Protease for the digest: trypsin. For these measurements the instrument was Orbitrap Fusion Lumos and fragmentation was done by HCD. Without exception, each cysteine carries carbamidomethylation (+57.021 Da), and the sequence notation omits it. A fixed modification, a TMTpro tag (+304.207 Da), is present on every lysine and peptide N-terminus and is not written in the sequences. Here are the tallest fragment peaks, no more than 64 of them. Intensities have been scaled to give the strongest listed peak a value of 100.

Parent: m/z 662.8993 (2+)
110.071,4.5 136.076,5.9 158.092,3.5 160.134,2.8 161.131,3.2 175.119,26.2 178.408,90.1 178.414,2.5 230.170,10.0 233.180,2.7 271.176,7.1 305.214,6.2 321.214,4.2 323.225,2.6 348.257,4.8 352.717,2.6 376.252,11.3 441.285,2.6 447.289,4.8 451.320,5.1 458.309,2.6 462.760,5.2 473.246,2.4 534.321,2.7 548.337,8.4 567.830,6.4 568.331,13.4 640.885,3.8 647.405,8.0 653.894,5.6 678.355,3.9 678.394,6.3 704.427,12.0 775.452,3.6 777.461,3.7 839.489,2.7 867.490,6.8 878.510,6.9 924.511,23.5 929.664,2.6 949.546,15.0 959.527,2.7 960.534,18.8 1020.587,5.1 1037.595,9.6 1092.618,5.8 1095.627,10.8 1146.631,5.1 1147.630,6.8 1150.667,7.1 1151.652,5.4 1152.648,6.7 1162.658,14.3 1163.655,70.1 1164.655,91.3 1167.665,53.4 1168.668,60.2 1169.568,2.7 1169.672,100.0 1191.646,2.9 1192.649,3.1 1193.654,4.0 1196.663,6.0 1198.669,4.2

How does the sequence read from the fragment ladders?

Precursor m/z 662.8993, charge 2+, neutral mass 1323.784 Da.

The y ions, taken from the C-terminus, build up from water plus a proton (19.018):
y1 175.119: +156.101 = R
y? 458.309: +283.190 = a gap, left open
y? 678.394: +220.085 = a gap that may be G + Y (this step gives no order)
y? 777.461: +99.067 = V
y? 878.510: +101.049 = T
y? 949.546: +71.036 = A
Final y -> MH+: 375.25 = A with the terminal +304.21

Reading the b ions from the N-terminus, with a proton (1.007) as the start:
b1 376.252: +375.245 = A with the terminal +304.21
b2 447.289: +71.037 = A
b3 548.337: +101.048 = T
b4 647.405: +99.068 = V
b5 704.427: +57.022 = G
b6 867.490: +163.063 = Y
b7 924.511: +57.021 = G
b8 1037.595: +113.084 = L/I
Taking water and the last b ion from MH+ leaves 269.19 = a gap that may be L/I + R (this step gives no order)

Across the two ladders, b 1037.595 to the complement of y 175.119: 113.08 = L/I

So the match is AATVGYGILR, and its mass works out to 1323.784 Da. The masses do not tell L from I, so that choice is not read from the ladders.

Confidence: almost certain
Ion assignments: 175.119 y1+, 924.511 b7+, 949.546 y9+, 704.427 b5+, 376.252 b1+, 1037.595 b8+, 548.337 b3+, 647.405 b4+, 271.176 y2-NH3+, 878.510 y8+, 867.490 b6+, 678.394 y6+, 305.214 whole tag, 136.076 immonium Y, 653.894 p-H2O++, 447.289 b2+, 348.257 a1+, 777.461 y7+, 158.092 y1-NH3+, 839.489 a6+, 441.285 y4-NH3+, 458.309 y4+